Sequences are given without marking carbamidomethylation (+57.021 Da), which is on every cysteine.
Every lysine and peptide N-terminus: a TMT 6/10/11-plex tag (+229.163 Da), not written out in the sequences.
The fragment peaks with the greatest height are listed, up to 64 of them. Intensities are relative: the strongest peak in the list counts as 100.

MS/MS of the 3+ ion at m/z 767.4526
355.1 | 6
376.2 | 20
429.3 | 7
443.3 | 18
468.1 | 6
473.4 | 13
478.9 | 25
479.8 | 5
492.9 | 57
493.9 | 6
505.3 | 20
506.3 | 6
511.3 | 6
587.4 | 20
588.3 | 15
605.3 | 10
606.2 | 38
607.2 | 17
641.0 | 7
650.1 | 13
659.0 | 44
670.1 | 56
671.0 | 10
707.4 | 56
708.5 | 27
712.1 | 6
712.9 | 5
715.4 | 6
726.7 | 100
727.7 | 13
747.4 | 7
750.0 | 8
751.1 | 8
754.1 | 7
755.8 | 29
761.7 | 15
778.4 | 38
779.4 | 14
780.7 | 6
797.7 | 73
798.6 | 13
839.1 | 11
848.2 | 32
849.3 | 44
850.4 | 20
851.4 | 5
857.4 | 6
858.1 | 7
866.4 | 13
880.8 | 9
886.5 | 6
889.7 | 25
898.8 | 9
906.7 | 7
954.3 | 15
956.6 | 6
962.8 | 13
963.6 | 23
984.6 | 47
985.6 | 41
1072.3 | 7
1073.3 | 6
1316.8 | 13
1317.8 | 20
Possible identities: {"KPNSVPQELAATTEK": "confident"}
Mods: only the fixed ones
Matched intensity: 63%
From protein: LIM and calponin homology domains-containing protein 1 (LIMCH1, Q9UPQ0)
Protein positions: 618-632
Neutral mass: 2299.336 Da
Order not fixed by the main ion series: P2-S4, P6-Q7
Interpreted peaks:
376.2,y1 +K
505.3,y2 +E
606.2,y3 +T
707.4,y4 +T
778.4,y5 +A
849.3,y6 +A
1316.8,y10
659.0,y10 2+
857.4,y14 2+
587.4,b1 +K
443.3,b4 2+ +PNS
984.6,b5 +V
492.9,b5 2+
605.3,b7 2+ +PQ
670.1,b8 2+ +E
726.7,b9 2+ +L
797.7,b11 2+ +AA
848.2,b12 2+ +T
898.8,b13 2+ +T
839.1,b12-H2O 2+
956.6,a5
506.3,y2 isotope
607.2,y3 isotope
779.4,y5 isotope
850.4,y6 isotope

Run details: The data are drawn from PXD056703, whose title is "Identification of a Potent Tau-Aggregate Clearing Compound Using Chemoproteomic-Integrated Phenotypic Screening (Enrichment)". The sample analysed here came from Homo sapiens. Experimental condition: strain: SH-SY5Y; material: cell lysate; extract: streptavidin enrichment of probe-labelled proteins. The proteins underwent trypsin digestion. Acquired on Orbitrap Fusion Lumos with CID. Low-resolution MS/MS; allow 0.5 m/z on fragment masses.